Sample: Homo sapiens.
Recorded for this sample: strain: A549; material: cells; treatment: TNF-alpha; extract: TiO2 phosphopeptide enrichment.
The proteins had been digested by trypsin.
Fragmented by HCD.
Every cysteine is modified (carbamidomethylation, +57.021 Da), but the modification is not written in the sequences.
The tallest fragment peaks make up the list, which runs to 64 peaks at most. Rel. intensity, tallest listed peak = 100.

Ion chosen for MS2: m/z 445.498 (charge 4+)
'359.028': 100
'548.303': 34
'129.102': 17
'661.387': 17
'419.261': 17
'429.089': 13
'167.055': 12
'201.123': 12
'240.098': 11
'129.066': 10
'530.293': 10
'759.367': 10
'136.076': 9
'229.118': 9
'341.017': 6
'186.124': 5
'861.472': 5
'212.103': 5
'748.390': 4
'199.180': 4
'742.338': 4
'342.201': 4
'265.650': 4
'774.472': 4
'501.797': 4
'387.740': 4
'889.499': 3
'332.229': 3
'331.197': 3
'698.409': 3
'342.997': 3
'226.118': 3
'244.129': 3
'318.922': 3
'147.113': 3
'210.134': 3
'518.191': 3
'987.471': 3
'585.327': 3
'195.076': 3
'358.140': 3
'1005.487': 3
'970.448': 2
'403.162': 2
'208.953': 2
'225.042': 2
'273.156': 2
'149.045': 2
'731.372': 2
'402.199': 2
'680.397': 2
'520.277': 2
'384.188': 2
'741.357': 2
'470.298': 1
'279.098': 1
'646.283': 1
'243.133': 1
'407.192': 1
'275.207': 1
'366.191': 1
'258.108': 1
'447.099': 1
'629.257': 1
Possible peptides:
  EQYDKILDLIESGKK: high
Modifications: none; Molecular formula: C79H131N19O27; Organism: Homo sapiens; Order not shown by the fragments: E1-Q2, Y3-I6
Peaks accounted for: y1-H2O = 129.10, imm(Y) = 136.08, y1 = 147.11, y4(2+) = 210.13, b2-H2O = 240.10, b2 = 258.11, y5-H2O(2+) = 265.65, int(SGK) = 273.16, y2 = 275.21, y6(2+) = 331.20, y3 = 332.23, int(ILD) = 342.20, y7(2+) = 387.74, int(ESGK) = 402.20, b3-H2O = 403.16, int(YDK) = 407.19, y4 = 419.26, int(DKIL) = 470.30, y9(2+) = 501.80, b4-H2O = 518.19, int(YDKI) = 520.28, y5-H2O = 530.29, y5 = 548.30, b5-H2O = 646.28, y6 = 661.39, b6-H2O = 759.37, y7 = 774.47, y8 = 889.50, b8-H2O = 987.47, b8 = 1005.49